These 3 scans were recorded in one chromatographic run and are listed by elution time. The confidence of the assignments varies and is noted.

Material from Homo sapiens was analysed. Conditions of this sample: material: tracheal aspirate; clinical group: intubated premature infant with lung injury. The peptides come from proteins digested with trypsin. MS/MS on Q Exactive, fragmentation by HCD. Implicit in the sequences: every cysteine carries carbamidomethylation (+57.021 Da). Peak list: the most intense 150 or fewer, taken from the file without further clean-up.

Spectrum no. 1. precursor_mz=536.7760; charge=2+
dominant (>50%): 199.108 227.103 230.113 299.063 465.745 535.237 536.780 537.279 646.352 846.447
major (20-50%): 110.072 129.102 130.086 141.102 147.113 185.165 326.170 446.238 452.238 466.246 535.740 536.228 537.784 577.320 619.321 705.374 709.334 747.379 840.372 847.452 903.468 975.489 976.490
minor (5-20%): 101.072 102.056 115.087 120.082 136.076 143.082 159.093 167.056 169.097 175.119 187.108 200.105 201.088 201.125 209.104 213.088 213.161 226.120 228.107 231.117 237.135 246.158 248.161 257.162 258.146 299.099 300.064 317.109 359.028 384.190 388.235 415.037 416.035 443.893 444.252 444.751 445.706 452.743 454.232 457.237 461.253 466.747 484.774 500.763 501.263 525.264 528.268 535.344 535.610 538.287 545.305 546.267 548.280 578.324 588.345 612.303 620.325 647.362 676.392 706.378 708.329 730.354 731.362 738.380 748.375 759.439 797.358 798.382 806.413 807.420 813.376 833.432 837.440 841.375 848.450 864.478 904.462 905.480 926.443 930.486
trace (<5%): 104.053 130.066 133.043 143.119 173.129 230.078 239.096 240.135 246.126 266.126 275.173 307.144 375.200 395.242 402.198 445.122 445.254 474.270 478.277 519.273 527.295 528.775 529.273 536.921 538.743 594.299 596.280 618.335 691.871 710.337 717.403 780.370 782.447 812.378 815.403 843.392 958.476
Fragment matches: 227.10 b2, 846.45 y7, 199.11 a2, 129.10 y1-18, 847.45 y7 M+1, 747.38 y6, 975.49 y8, 619.32 y5, 147.11 y1, 326.17 b3, 976.49 y8 M+1, 130.09 y1-17, 730.35 y6-17, 548.28 y4, 748.38 y6 M+1, 620.33 y5 M+1, 454.23 b4, 525.26 b5, 102.06 Imm-E, 258.15 y2-17, 528.27 prec-17(2+), 101.07 Imm-Q, 461.25 y3, 848.45 y7 M+2, 228.11 b2 M+1, 159.09 Imm-W, 731.36 y6-17 M+1, 612.30 b6, 257.16 y2-18, 926.44 b8, 798.38 b7, 275.17 y2, 780.37 b7-18, 958.48 y8-17, 594.30 b6-18, 529.27 prec-17(2+) M+2, 528.78 prec-17(2+) M+1
Proposed sequence: PEVQASWQK - 0.99

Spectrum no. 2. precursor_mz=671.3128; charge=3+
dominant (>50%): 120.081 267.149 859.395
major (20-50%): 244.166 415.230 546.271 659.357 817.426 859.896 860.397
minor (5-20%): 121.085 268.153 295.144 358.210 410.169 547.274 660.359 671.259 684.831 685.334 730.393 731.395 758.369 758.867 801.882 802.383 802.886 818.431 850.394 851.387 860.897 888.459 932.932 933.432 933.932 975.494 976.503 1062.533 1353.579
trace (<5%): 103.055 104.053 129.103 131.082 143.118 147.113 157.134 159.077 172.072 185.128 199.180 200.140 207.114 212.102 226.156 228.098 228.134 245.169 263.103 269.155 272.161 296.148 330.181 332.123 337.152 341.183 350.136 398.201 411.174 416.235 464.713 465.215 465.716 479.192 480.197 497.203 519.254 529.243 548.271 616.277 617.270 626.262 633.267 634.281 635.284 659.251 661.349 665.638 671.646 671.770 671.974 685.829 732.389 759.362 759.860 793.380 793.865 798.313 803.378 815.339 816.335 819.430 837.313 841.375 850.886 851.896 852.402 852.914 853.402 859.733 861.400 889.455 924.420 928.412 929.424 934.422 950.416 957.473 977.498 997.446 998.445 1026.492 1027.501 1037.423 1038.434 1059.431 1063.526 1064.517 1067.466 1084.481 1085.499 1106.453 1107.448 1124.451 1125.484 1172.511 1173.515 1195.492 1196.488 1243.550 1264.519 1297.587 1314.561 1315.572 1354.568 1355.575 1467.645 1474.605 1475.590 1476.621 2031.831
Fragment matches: -
Proposed sequence: no confident match

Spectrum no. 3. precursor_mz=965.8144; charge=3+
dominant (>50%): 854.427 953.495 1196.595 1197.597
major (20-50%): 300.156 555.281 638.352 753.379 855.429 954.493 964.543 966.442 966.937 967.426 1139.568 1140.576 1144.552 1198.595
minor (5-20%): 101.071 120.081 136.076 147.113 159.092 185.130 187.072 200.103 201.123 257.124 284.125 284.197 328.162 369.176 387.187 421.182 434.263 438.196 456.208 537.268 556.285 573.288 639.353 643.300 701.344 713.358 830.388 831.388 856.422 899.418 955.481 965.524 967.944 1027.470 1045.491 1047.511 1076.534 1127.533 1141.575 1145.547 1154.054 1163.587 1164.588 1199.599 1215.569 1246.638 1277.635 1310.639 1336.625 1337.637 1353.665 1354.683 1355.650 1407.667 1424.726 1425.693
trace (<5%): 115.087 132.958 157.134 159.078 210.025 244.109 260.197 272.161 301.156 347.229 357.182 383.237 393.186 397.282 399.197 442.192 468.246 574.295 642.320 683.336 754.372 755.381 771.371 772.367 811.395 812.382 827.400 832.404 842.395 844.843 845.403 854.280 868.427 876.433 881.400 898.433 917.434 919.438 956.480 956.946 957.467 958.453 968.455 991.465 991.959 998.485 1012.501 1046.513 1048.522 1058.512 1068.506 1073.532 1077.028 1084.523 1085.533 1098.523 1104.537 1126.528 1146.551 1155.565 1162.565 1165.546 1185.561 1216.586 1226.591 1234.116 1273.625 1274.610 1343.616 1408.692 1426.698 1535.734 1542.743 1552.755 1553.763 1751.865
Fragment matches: 1196.60 y11, 1197.60 y11 M+1, 854.43 y8, 953.50 y9, 300.16 b3, 855.43 y8 M+1, 555.28 b6-18, 1198.60 y11 M+2, 638.35 y6, 954.49 y9 M+1, 1140.58 y10 M+1, 753.38 y7, 1144.55 b11, 1139.57 y10, 187.07 b2, 1354.68 y25(2+), 387.19 b4, 434.26 y4, 456.21 b5-18, 1141.58 y10 M+2, 573.29 b6, 830.39 b8, 159.09 Imm-W, 556.29 b6-18 M+1, 1145.55 b11 M+1, 701.34 b7, 200.10 int. AQ, 1199.60 y11 M+3, 1027.47 b10-18, 369.18 b4-18, 201.12 int. LS, 147.11 y1, 831.39 b8 M+1, 257.12 int. QQ, 328.16 int. AQQ, 120.08 Imm-F, 639.35 y6 M+1, 899.42 b9-18, 1127.53 b11-17, 185.13 int. AL, 101.07 Imm-Q, 347.23 y3, 272.16 a3, 1126.53 b11-18, 1146.55 b11 M+2, 399.20 int. AQQA, 468.25 y9-18(2+), 683.34 b7-18, 159.08 a2, 1542.74 b15, 812.38 b8-18, 244.11 int. GW, 301.16 b3 M+1, 574.30 b6 M+1, 1012.50 b19-17(2+), 1274.61 b24(2+), 157.13 int. AL-28, 260.20 y2
Proposed sequence: DALSSVQESQVAQQARGWVTDGFSSLK via the M+1 peak - 0.85; or DALSSVQESQVAQQ[Deamidated]ARGWVTDGFSSLK - 0.05; or DALSSVQESQVAQ[Deamidated]QARGWVTDGFSSLK - 0.05
The extra dalton could be deamidation or an isotope peak.